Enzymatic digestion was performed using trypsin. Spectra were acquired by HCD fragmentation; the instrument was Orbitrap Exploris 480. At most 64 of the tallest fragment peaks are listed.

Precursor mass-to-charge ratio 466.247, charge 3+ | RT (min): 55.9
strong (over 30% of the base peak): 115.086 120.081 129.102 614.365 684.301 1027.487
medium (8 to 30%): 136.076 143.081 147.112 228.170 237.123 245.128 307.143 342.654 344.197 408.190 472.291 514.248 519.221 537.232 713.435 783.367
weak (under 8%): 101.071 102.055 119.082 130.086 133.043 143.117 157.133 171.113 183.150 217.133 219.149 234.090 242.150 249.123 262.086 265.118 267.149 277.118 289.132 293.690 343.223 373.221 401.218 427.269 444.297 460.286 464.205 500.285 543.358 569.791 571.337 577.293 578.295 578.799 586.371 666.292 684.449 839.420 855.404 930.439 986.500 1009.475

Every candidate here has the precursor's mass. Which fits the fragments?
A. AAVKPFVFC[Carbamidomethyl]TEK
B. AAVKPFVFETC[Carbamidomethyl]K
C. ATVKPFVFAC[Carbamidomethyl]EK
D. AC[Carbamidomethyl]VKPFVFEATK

AAVKPFVFETC[Carbamidomethyl]K, listed as B. Matching the b and y ions to the spectrum gives 13 for A, 15 for B, 1 for C and 1 for D.

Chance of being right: 99%
Ions assigned: 120.081 (immonium F) | 129.102 (y1-H2O) | 684.301 (y5) | 115.086 (a2) | 614.365 (b6) | 1027.487 (y8) | 408.190 (y3) | 537.232 (y4) | 143.081 (b2) | 307.143 (y2) | 713.435 (b7) | 519.221 (y4-H2O) | 245.128 (internal PF) | 514.248 (y8^2) | 147.112 (y1) | 472.291 (internal VKPF) | 783.367 (y6) | 344.197 (internal PFV) | 342.654 (y5^2) | 228.170 (internal VK) | 277.118 (internal FE) | 373.221 (internal KPF) | 130.086 (y1-NH3) | 249.123 (internal FE-CO) | 262.086 (internal TC[Carbamidomethyl]) | 102.055 (immonium E) | 217.133 (internal PF-CO) | 578.799 (y9^2 isotope) | 143.117 (internal AV-CO) | 930.439 (y7) | 578.295 (y9^2) | 133.043 (immonium C(cam)) | 666.292 (y5-H2O) | 586.371 (a6) | 242.150 (b3) | 171.113 (internal AV) | 289.132 (y2-H2O) | 234.090 (internal TC[Carbamidomethyl]-CO) | 1009.475 (y8-H2O)